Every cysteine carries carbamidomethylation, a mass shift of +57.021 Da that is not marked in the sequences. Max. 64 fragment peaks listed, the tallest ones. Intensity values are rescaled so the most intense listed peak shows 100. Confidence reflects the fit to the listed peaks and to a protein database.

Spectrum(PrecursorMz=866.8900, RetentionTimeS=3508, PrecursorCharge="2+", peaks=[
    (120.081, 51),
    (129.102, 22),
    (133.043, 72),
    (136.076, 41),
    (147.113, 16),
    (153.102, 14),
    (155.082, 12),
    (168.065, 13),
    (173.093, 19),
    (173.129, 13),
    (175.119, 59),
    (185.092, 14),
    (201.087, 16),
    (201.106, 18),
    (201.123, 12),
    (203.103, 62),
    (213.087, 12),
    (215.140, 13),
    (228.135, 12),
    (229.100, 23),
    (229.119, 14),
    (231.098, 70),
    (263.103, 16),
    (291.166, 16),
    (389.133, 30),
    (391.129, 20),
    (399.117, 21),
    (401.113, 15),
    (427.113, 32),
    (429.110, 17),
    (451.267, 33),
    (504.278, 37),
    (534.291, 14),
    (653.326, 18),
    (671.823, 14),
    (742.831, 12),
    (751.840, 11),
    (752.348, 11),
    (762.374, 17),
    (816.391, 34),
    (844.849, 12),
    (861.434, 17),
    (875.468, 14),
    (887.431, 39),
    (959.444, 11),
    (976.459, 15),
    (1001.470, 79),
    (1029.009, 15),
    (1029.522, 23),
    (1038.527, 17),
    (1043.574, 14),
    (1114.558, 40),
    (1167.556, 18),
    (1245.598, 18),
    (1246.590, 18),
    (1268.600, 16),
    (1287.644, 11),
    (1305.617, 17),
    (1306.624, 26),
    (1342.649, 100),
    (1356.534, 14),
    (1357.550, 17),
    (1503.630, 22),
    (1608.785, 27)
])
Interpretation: TECPMLNAYSDYIR, near certain
Molecular formula: C74H113N19O25S2; Calculated mass: 1731.7596 Da; Precursor error: +3.3 ppm; Matched intensity: 53%; Backbone bonds with an ion: 10 of 13; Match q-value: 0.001
Labelled peaks:
m/z 175.119: y1
m/z 451.267: y3
m/z 653.326: y5
m/z 816.391: y6
m/z 887.431: y7
m/z 1001.470: y8
m/z 1114.558: y9
m/z 1245.598: y10
m/z 1342.649: y11
m/z 671.823: y11²⁺
m/z 751.840: y12²⁺
m/z 231.098: b2
m/z 391.129: b3
m/z 742.831: y12-H2O²⁺
m/z 213.087: b2-H2O
m/z 203.103: a2
m/z 201.106: int(PM-CO)
m/z 228.135: int(LN)
m/z 229.100: int(PM)
m/z 389.133: int(CPM)
m/z 133.043: immonium C(cam)
m/z 136.076: immonium Y
m/z 752.348: y12²⁺ 13C

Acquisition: The proteins had been digested by trypsin. The data were collected using HCD fragmentation.